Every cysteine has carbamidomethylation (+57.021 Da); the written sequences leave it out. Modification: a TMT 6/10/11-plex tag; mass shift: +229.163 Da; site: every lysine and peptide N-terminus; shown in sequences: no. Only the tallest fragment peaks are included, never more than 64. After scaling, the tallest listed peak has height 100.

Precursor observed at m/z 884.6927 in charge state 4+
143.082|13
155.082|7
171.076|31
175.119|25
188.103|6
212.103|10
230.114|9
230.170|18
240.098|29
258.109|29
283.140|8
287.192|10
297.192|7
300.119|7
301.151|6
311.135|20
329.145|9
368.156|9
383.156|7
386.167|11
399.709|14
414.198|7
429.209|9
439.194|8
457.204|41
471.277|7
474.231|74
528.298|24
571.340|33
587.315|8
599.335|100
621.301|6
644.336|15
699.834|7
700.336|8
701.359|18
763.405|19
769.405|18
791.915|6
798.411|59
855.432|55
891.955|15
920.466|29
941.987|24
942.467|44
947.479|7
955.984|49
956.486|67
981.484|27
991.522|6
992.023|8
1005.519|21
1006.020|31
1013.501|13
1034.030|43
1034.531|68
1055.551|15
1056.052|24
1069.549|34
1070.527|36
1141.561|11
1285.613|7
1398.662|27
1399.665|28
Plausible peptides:
- GPSGAP[Oxidation]GP[Oxidation]DGNKGEAGAVGAP[Oxidation]GSAGASGPGGLP[Oxidation]GER - 0.70
Matched peaks:
ion	m/z
b5	599.335
y4	474.231
b19(2+) M+1	1034.531
b17(2+) M+1	956.486
y8	798.411
y9	855.432
b17(2+)	955.984
y10	942.467
b19(2+)	1034.030
y4-17	457.204
y12	1070.527
b20(2+)	1069.549
a5	571.340
b18(2+) M+1	1006.020
int. P[Oxidation]G	171.076
b16(2+)	920.466
int. GEA	258.109
int. GEA-18	240.098
y16 M+1	1399.665
y16	1398.662
y1	175.119
b4	528.298
b18(2+)	1005.519
b12(2+)	763.405
y7	701.359
whole tag	230.170
b7	769.405
b15(2+)	891.955
y6	644.336
y8(2+)	399.709
y11	1013.501
int. P[Oxidation]G-28	143.082
y13	1141.561
int. P[Oxidation]GSAG	386.167
b1	287.192
int. GPG	212.103
int. SGAP[Oxidation]	329.145
y16(2+) M+1	700.336
y5	587.315
int. GP	155.082
y16(2+)	699.834
b17-17(2+)	947.479
b3	471.277
int. P[Oxidation]GE	300.119
y15	1285.613
b13(2+)	791.915

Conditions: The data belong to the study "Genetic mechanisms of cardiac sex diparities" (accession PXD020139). Species of origin: Mus musculus. Experimental condition: material: heart; mixed conditions: sexes and strains or genotypes in one TMT set; fraction: 3. Digestion protease: trypsin. These are HCD spectra acquired on Q Exactive HF.